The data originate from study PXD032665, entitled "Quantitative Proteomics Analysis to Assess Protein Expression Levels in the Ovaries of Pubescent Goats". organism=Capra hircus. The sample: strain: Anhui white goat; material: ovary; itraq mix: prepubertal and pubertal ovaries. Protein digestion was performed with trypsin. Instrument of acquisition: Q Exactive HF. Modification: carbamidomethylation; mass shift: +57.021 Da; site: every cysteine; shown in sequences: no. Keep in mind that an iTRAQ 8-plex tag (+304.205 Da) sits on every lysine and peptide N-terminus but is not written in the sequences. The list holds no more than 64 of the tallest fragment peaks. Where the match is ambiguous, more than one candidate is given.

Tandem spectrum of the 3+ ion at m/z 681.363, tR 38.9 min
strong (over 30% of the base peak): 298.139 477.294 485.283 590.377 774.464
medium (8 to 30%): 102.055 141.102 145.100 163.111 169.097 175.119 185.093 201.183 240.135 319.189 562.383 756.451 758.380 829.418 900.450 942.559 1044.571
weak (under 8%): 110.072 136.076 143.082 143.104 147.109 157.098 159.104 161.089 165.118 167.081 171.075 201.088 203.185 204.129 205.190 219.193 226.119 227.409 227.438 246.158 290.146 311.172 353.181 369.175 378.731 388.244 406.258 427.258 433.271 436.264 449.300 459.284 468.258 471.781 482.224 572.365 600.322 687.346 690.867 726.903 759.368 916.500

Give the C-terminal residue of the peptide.
R (arginine).

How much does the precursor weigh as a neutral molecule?
2041.067 Da = 3 × (m/z − 1.00728).

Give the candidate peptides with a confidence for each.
{"TALPSPAEAAAASDPAAAR": 0.99}

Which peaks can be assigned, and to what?
- immonium E, 102.055
- internal-PA-CO, 141.102
- internal-AA, 143.082
- internal-PS-CO, 157.098
- internal-PS-H2O, 167.081
- internal-PA, 169.097
- y1, 175.119
- internal-PS, 185.093
- internal-AE, 201.088
- internal-PAA, 240.135
- y2, 246.158
- internal-PAE, 298.139
- internal-PAAA, 311.172
- internal-PSPA, 353.181
- internal-PAEA, 369.175
- b1, 406.258
- a2, 449.300
- b2-H2O, 459.284
- y5-NH3, 468.258
- b2, 477.294
- internal-PSPAE, 482.224
- y5, 485.283
- a3, 562.383
- b3-H2O, 572.365
- b3, 590.377
- y6, 600.322
- y7, 687.346
- b5-H2O, 756.451
- y8, 758.380
- b5, 774.464
- y9, 829.418
- y10, 900.450
- b7, 942.559